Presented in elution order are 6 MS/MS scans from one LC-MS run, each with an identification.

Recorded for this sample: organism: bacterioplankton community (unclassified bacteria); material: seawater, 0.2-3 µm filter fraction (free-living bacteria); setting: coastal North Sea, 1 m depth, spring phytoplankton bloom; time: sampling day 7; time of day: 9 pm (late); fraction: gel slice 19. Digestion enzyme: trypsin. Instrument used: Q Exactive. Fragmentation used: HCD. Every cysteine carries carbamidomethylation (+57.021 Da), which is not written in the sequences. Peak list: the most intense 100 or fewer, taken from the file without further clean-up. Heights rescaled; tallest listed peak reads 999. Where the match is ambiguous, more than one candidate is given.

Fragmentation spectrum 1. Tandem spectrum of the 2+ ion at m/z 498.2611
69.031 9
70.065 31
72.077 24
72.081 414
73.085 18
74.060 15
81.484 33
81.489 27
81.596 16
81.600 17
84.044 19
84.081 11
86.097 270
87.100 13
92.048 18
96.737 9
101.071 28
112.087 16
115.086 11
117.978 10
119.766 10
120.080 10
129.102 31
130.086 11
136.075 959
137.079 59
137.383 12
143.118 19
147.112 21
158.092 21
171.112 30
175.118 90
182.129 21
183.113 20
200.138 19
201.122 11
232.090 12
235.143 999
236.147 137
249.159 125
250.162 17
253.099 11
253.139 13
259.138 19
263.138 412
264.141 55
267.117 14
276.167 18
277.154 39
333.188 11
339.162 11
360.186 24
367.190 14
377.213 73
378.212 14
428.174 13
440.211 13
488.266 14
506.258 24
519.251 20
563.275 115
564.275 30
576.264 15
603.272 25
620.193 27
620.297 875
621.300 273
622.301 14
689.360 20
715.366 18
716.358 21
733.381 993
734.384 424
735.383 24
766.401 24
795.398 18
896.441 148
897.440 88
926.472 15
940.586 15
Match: VYLGGETTR, probability 99%
Share of listed intensity explained: 91%
Bond coverage: 8 of 8
Marked peaks:
mz,ion
72.08,immonium V
73.09,immonium V isotope
74.06,immonium T
84.04,immonium E-H2O
86.10,immonium L/I
87.10,immonium L/I isotope
112.09,immonium R-NH3
136.08,immonium Y
137.08,immonium Y isotope
143.12,int. LG-CO
158.09,y1-NH3
171.11,int. LG
175.12,y1
235.14,a2
236.15,a2 isotope
249.16,int. YL-CO
250.16,int. YL-CO isotope
259.14,y2-NH3
263.14,b2
264.14,b2 isotope
276.17,y2
277.15,int. YL
360.19,y3-NH3
367.19,y7 2+
377.21,y3
440.21,y8-NH3 2+
506.26,y4
563.28,y5
564.28,y5 isotope
603.27,y6-NH3
620.30,y6
621.30,y6 isotope
622.30,y6 2nd isotope
715.37,y7-H2O
716.36,y7-NH3
733.38,y7
734.38,y7 isotope
735.38,y7 2nd isotope
896.44,y8
897.44,y8 isotope

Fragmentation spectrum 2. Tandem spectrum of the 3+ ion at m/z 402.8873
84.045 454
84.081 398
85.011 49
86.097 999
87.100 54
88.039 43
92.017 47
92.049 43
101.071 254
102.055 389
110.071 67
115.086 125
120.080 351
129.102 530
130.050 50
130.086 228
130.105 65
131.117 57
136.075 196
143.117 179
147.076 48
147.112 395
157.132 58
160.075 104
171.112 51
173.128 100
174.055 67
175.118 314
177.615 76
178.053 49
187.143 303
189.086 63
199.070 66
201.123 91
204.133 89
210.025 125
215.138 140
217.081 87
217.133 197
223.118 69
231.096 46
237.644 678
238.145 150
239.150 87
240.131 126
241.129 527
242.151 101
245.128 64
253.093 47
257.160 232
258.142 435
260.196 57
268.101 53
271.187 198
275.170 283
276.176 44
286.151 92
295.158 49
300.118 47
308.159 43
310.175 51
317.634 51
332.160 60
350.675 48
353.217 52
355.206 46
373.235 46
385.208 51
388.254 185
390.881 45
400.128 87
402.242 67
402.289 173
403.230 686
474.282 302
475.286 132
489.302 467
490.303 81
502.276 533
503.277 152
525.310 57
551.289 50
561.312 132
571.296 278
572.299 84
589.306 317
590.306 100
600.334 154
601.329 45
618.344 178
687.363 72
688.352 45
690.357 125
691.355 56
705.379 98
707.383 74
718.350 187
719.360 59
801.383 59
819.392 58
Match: TRPFSETLQK, probability 99%
Share of listed intensity explained: 68%
Bond coverage: 7 of 9
Marked peaks:
mz,ion
84.05,immonium E-H2O
84.08,immonium K-NH3
86.10,immonium L/I
87.10,immonium L/I isotope
101.07,immonium Q
102.06,immonium E
120.08,immonium F
129.10,y1-H2O
130.09,y1-NH3
130.11,y1-H2O isotope
147.11,y1
187.14,int. TL-CO
189.09,int. SE-CO
199.07,int. SE-H2O
215.14,int. TL
217.08,int. SE
217.13,int. PF-CO
231.10,int. ET
241.13,b2-NH3
242.15,int. LQ
245.13,int. PF
257.16,y2-H2O
258.14,y2-NH3
275.17,y2
276.18,y2 isotope
286.15,b5-H2O 2+
295.16,b5 2+
332.16,int. PFS
350.68,b6-H2O 2+
355.21,b3
388.25,y3
474.28,a4
475.29,a4 isotope
489.30,y4
490.30,y4 isotope
502.28,b4
503.28,b4 isotope
561.31,a5
571.30,b5-H2O
572.30,b5-H2O isotope
589.31,b5
590.31,b5 isotope
600.33,y5-H2O
618.34,y5
687.36,y6-H2O
688.35,y6-NH3
690.36,a6
691.36,a6 isotope
705.38,y6
718.35,b6
801.38,b7-H2O
819.39,b7

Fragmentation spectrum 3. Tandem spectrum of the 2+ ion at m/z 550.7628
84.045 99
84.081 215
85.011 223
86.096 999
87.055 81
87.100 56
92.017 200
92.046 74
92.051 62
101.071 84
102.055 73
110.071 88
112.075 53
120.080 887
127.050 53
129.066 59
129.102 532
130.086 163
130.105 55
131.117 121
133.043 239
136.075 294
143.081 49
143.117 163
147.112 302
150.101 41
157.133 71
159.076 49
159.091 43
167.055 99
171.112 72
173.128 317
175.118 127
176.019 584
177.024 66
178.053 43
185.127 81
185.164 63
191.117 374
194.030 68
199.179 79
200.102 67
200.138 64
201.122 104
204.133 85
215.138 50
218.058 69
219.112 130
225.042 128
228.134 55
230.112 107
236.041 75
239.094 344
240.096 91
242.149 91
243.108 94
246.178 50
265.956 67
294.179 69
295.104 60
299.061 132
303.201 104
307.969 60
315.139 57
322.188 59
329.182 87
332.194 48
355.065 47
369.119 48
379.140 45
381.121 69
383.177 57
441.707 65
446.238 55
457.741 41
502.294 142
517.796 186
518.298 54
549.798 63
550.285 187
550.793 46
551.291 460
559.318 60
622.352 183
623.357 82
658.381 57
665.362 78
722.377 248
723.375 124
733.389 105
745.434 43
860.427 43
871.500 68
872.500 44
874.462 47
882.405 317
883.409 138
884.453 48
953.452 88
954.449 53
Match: FACGYAQGVK, probability 99%
Share of listed intensity explained: 37%
Bond coverage: 8 of 9
Marked peaks:
mz,ion
84.05,immonium Q-NH3
84.08,immonium K-NH3
101.07,immonium Q
120.08,immonium F
129.10,y1-H2O
130.09,y1-NH3
130.11,y1-H2O isotope
133.04,immonium C(cam)
136.08,immonium Y
147.11,y1
191.12,a2
219.11,b2
246.18,y2
303.20,y3
379.14,b3
381.12,int. CGY
441.71,y8 2+
502.29,y5
665.36,y6
722.38,y7
723.38,y7 isotope
882.41,y8
883.41,y8 isotope
953.45,y9
954.45,y9 isotope

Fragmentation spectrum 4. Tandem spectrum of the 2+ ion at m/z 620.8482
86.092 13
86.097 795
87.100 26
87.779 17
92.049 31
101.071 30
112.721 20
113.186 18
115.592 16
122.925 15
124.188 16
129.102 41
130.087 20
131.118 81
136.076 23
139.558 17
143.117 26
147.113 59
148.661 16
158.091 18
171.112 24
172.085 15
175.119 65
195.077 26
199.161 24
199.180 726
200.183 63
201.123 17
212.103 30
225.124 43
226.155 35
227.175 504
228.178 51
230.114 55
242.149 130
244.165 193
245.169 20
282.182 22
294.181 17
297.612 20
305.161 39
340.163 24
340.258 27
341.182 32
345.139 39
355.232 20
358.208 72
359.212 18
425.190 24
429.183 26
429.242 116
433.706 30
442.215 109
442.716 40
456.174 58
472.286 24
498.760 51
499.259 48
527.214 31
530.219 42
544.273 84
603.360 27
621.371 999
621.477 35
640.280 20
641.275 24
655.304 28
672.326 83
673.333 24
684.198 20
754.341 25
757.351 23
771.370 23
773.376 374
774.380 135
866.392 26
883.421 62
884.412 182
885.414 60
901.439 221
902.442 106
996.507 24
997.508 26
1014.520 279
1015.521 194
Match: LLIQTQDANPK, probability 99%
Share of listed intensity explained: 71%
Bond coverage: 9 of 10
Marked peaks:
mz,ion
86.10,immonium L/I
87.10,immonium L/I isotope
101.07,immonium Q
129.10,y1-H2O
130.09,y1-NH3
147.11,y1
199.18,a2
200.18,a2 isotope
212.10,int. NP
226.16,y2-H2O
227.18,b2
228.18,b2 isotope
230.11,int. QT
242.15,int. IQ
244.17,y2
245.17,y2 isotope
340.26,b3
341.18,y3-NH3
345.14,int. TQD
355.23,int. LIQ
358.21,y3
359.21,y3 isotope
429.24,y4
442.22,y8-H2O 2+
442.72,y8-H2O 2+ isotope
498.76,y9-H2O 2+
499.26,y9-H2O 2+ isotope
544.27,y5
655.30,y6-NH3
672.33,y6
673.33,y6 isotope
773.38,y7
774.38,y7 isotope
883.42,y8-H2O
884.41,y8-NH3
885.41,y8-NH3 isotope
901.44,y8
902.44,y8 isotope
996.51,y9-H2O
997.51,y9-H2O isotope
1014.52,y9
1015.52,y9 isotope

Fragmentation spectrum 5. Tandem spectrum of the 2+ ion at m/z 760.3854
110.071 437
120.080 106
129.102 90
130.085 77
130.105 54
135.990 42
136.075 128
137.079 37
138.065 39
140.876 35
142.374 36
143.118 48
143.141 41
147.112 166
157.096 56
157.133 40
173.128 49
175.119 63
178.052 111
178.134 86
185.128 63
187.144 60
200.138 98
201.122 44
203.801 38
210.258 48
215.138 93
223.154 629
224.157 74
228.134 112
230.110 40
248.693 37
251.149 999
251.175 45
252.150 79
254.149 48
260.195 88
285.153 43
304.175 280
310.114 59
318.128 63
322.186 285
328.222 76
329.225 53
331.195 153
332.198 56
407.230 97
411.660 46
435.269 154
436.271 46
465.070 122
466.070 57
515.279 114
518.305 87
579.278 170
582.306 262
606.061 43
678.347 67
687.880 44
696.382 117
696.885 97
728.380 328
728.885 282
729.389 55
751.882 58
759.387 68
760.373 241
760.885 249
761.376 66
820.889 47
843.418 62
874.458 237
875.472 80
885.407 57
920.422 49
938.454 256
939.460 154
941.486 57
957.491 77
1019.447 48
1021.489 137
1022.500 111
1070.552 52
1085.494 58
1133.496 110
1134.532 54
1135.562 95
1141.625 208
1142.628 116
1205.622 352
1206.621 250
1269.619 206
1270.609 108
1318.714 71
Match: HLALM[Oxidation]PYVGDM[Oxidation]LK, probability 99%
Share of listed intensity explained: 60%
Bond coverage: 9 of 12
Marked peaks:
mz,ion
110.07,immonium H
129.10,y1-H2O
130.09,y1-NH3
136.08,immonium Y
137.08,immonium Y isotope
147.11,y1
157.10,int. VG
157.13,int. LA-CO
185.13,int. LA
223.15,a2
224.16,a2 isotope
251.15,b2
252.15,b2 isotope
260.20,y2
304.18,b3-H2O
322.19,b3
407.23,y3
435.27,b4
436.27,b4 isotope
515.28,y5-CH4SO
518.31,b5-CH4SO
579.28,y5
582.31,b5
678.35,y6
728.38,precursor-CH4SO 2+
728.89,precursor-CH4SO 2+ isotope
729.39,precursor-CH4SO 2+ 2nd isotope
874.46,y8-CH4SO
938.45,y8
939.46,y8 isotope
941.49,b8
1085.49,y9
1205.62,y11-CH4SO
1206.62,y11-CH4SO isotope
1269.62,y11

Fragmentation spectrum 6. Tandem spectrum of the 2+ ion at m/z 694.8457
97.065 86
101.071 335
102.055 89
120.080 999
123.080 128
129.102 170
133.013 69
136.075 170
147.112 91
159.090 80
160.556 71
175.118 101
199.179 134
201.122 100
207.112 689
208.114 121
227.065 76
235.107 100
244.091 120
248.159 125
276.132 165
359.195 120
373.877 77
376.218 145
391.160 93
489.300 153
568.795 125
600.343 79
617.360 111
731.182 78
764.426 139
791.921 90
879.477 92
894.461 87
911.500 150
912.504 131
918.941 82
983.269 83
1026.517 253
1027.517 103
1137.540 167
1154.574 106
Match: SFQDFFQLQTK, probability 99%
Share of listed intensity explained: 74%
Bond coverage: 9 of 10
Marked peaks:
mz,ion
101.07,immonium Q
120.08,immonium F
129.10,y1-H2O
147.11,y1
207.11,a2
208.11,a2 isotope
235.11,b2
244.09,int. QD
248.16,y2
276.13,int. FQ
359.20,y3-NH3
376.22,y3
391.16,int. FQD
489.30,y4
568.80,y9-H2O 2+
617.36,y5
764.43,y6
894.46,y7-NH3
911.50,y7
912.50,y7 isotope
1026.52,y8
1027.52,y8 isotope
1137.54,y9-NH3
1154.57,y9